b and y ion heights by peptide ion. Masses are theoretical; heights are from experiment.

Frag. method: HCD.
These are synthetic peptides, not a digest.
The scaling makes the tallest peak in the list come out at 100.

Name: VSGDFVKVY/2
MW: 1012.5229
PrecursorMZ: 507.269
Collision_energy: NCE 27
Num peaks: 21
182.0812 29 y1+
187.1077 73 b2+
244.1292 2 b3+
281.1496 14 y2+
328.1943 3 y5++
359.1561 14 b4+
367.1976 1 b7++
385.7078 2 y6++
409.2445 44 y3+
414.2185 1 y7++
416.7318 2 b8++
457.7346 8 y8++
506.2245 28 b5+
508.3130 22 y4+
605.2930 11 b6+
655.3813 25 y5+
733.3879 35 b7+
770.4083 12 y6+
827.4298 82 y7+
832.4564 14 b8+
914.4618 100 y8+

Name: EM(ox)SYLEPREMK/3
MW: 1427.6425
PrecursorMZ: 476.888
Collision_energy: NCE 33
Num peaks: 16
147.1128 34 y1+
277.0853 6 b2+
278.1533 27 y2+
330.6785 70 y5++
395.1998 16 y6++
407.1959 2 y3+
451.7419 55 y7++
533.2735 31 y8++
563.2970 4 y4+
576.7896 48 y9++
650.3073 4 y10++
660.3497 100 y5+
789.3923 38 y6+
902.4764 34 y7+
1022.4612 2 b8+
1065.5398 2 y8+

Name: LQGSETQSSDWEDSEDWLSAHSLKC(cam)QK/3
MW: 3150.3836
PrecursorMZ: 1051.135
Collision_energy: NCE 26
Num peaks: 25
147.1128 7 y1+
242.1499 51 b2+
299.1714 10 b3+
435.2020 13 y3+
515.2460 11 b5+
563.2970 9 y4+
679.3559 15 y11++
744.3522 7 b7+
763.4131 17 y6+
900.4720 13 y7+
902.4202 6 y15++
966.9415 18 y16++
1033.4432 12 b10+
1058.5411 17 y9+
1059.9811 26 y17++
1117.4946 20 y18++
1161.0106 36 y19++
1171.6252 9 y10+
1204.5266 58 y20++
1268.5559 25 y21++
1319.0797 43 y22++
1357.7045 12 y11+
1383.6011 16 y23++
1427.1171 6 y24++
1455.6278 100 y25++

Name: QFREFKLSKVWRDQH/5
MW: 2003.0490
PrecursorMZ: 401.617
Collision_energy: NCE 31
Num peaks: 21
156.0768 100 y1+
280.8086 2 y6+++
284.1353 10 y2+
323.5069 3 y7+++
352.5175 6 y8+++
371.1750 59 y5++
390.2122 11 y9+++
399.1623 3 y3+
420.7092 50 y6++
432.2354 3 b3+
432.9106 5 y10+++
484.7567 14 y7++
518.7823 6 b8++
528.2727 33 y8++
555.2634 11 y4+
574.3143 19 b13+++
584.8147 19 y9++
708.3464 22 b5+
741.3427 28 y5+
840.4111 20 y6+
968.5061 2 y7+

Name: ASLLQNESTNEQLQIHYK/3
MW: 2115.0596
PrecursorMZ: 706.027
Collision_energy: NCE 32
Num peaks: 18
147.1128 56 y1+
159.0764 16 b2+
272.1605 38 b3+
310.1761 69 y2+
385.2445 12 b4+
447.2350 100 y3+
560.3191 39 y4+
586.8066 12 y9++
637.3304 12 y10++
680.8464 20 y11++
688.3777 66 y5+
801.4617 57 y6+
866.4185 15 y14++
922.9605 22 y15++
1058.5629 41 y8+
1172.6058 20 y9+
1273.6536 49 y10+
1360.6855 49 y11+

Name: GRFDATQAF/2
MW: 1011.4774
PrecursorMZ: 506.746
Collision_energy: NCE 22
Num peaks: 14
166.0863 69 y1+
214.1299 1 b2+
237.1234 58 y2+
324.6586 5 b6++
361.1983 1 b3+
365.1819 5 y3+
388.6879 32 b7++
424.2065 59 b8++
466.2296 2 y4+
476.2252 4 b4+
547.2623 12 b5+
648.3100 22 b6+
776.3686 100 b7+
847.4057 82 b8+

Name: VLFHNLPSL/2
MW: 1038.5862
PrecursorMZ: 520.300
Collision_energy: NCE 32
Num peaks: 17
110.0706 8 Imm-H
132.1019 29 y1+
213.1598 13 b2+
219.1339 15 y2+
306.1686 2 b5++
316.1867 56 y3+
362.7107 3 b6++
411.2371 1 b7++
429.2708 2 y4+
497.2871 12 b4+
611.3300 61 b5+
680.3726 5 y6+
724.4141 100 b6+
821.4669 1 b7+
827.4410 8 y7+
908.4988 8 b8+
940.5251 3 y8+

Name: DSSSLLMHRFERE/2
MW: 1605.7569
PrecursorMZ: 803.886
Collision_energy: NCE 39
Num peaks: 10
148.0604 88 y1+
203.0663 100 b2+
304.1616 88 y2+
377.1303 39 b4+
490.2144 38 b5+
559.2822 27 y8++
580.2725 53 y4+
603.2985 23 b6+
730.3592 43 b12++
746.3723 88 y12++

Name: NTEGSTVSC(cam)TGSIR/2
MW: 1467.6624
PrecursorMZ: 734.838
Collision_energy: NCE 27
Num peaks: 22
175.1190 6 y1+
216.0979 42 b2+
288.2030 2 y2+
345.1405 10 b3+
375.2350 3 y3+
402.1619 8 b4+
432.2565 8 y4+
489.1940 4 b5+
490.7451 1 y9++
533.3042 11 y5+
590.2416 3 b6+
627.2932 8 y12++
677.8170 5 y13++
689.3101 3 b7+
693.3348 19 y6+
776.3421 1 b8+
780.3669 100 y7+
879.4353 35 y8+
980.4830 32 y9+
1067.5150 20 y10+
1124.5365 61 y11+
1253.5791 28 y12+

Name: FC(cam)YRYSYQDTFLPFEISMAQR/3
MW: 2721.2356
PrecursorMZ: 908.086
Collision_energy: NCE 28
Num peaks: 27
175.1190 4 y1+
303.1775 2 y2+
308.1064 4 b2+
374.2146 4 y3+
505.2551 6 y4+
539.7711 33 y9++
584.7477 4 b8++
592.2872 17 y5+
596.3132 8 y10++
627.2708 4 b4+
642.2611 11 b9++
692.7850 22 b10++
705.3712 12 y6+
766.3192 5 b11++
790.3341 2 b5+
822.8612 2 b12++
834.4138 16 y7+
981.4822 11 y8+
1040.4294 6 b7+
1078.5350 100 y9+
1168.4880 4 b8+
1191.6190 9 y10+
1283.5150 5 b9+
1338.6875 4 y11+
1384.5626 5 b10+
1531.6311 7 b11+
1644.7151 15 b12+

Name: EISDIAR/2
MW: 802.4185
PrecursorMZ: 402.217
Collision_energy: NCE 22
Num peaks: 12
175.1190 7 y1+
237.6372 1 y4++
243.1339 8 b2+
246.1561 40 y2+
281.1532 26 y5++
330.1660 1 b3+
337.6952 2 y6++
359.2401 39 y3+
445.1929 1 b4+
474.2671 25 y4+
561.2991 100 y5+
674.3832 2 y6+

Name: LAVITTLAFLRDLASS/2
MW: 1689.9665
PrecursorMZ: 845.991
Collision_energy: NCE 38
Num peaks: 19
106.0499 3 y1+
185.1284 100 b2+
193.0819 8 y2+
264.1190 1 y3+
284.1969 62 b3+
397.2809 5 b4+
498.3286 2 b5+
599.3763 3 b6+
648.3311 15 y6+
761.4152 13 y7+
908.4836 26 y8+
979.5208 47 y9+
1092.6047 22 y10+
1193.6525 26 y11+
1294.7002 42 y12+
1314.7780 8 b12+
1407.7842 16 y13+
1427.8621 3 b13+
1506.8527 3 y14+

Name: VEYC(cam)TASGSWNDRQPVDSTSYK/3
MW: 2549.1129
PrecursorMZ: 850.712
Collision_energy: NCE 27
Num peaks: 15
147.1128 16 y1+
229.1183 95 b2+
310.1761 20 y2+
392.1816 27 b3+
585.2878 34 y5+
798.3761 18 y13++
841.8921 56 y14++
870.4028 37 y15++
896.4360 21 y8+
913.9188 49 y16++
949.4374 63 y17++
999.9612 100 y18++
1079.9766 37 y19++
1161.5082 34 y20++
1180.5957 18 y10+